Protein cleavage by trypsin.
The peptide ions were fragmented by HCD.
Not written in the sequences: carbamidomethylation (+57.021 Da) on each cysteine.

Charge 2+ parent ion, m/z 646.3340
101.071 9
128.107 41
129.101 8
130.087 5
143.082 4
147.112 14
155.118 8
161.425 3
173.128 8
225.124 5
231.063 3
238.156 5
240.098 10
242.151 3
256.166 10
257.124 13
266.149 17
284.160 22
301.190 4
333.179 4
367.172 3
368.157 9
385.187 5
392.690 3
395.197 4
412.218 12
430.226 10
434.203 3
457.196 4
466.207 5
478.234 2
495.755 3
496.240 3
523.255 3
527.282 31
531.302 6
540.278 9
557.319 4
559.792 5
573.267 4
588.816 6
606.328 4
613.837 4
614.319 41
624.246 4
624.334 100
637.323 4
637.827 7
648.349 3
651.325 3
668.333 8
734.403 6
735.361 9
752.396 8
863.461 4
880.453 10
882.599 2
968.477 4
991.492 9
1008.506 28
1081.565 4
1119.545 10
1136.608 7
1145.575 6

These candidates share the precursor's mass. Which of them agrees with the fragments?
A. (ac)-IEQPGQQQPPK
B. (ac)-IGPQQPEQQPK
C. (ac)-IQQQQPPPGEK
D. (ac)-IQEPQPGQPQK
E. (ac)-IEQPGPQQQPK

(ac)-IQQQQPPPGEK, candidate C. Counting the matched b and y ions gives 2 for A, 3 for B, 13 for C, 5 for D and 2 for E.

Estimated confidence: 99%
Ions assigned: {"101.071": "immonium Q", "128.107": "a1", "129.101": "y1-H2O", "130.087": "y1-NH3", "147.112": "y1", "256.166": "a2", "257.124": "int QQ", "266.149": "b2-H2O", "284.160": "b2", "333.179": "y3", "395.197": "b3-NH3", "412.218": "b3", "430.226": "y4", "495.755": "y9-H2O++", "496.240": "y9-NH3++", "523.255": "b4-NH3", "527.282": "y5", "540.278": "b4", "559.792": "y10-H2O++", "606.328": "y6-H2O", "624.334": "y6", "637.323": "prec-H2O++", "637.827": "prec-NH3++", "668.333": "b5", "735.361": "y7-NH3", "752.396": "y7", "880.453": "y8", "991.492": "y9-NH3", "1008.506": "y9", "1119.545": "y10-NH3", "1145.575": "b10"}